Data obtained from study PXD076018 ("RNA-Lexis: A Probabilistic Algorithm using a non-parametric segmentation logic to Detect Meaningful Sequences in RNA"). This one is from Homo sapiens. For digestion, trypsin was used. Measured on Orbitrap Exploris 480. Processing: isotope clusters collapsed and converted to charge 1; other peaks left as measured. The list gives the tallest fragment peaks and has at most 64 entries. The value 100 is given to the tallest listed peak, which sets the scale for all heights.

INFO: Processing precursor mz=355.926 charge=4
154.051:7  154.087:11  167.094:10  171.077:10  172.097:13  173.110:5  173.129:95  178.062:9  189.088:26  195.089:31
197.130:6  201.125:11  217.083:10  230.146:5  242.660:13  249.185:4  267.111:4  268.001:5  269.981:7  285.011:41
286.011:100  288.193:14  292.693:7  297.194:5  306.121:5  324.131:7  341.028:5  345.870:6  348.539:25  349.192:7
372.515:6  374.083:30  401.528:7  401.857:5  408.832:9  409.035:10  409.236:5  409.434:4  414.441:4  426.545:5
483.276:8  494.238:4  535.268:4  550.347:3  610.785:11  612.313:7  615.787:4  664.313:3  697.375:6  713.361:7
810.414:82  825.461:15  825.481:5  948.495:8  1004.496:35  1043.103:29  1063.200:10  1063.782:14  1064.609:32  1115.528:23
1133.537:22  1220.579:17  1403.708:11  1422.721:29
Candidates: {"SLSEGHPTAQHEK": "very strong"}
Modifications: none
Molecular formula: C59H93N19O22
Intensity explained: 34%
Bonds covered: 6 of 12
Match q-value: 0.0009
Taxon: Homo sapiens
Neutral mass: 1419.675 Da
Assignments: 173.129 = a2, 201.125 = b2, 306.121 = int(EGH-H2O), 324.131 = int(EGH), 494.238 = y9-NH3++, 535.268 = int(PTAQH), 610.785 = y11++, 612.313 = y5, 713.361 = y6, 810.414 = y7, 1004.496 = y9, 1115.528 = y10-H2O, 1133.537 = y10, 1220.579 = y11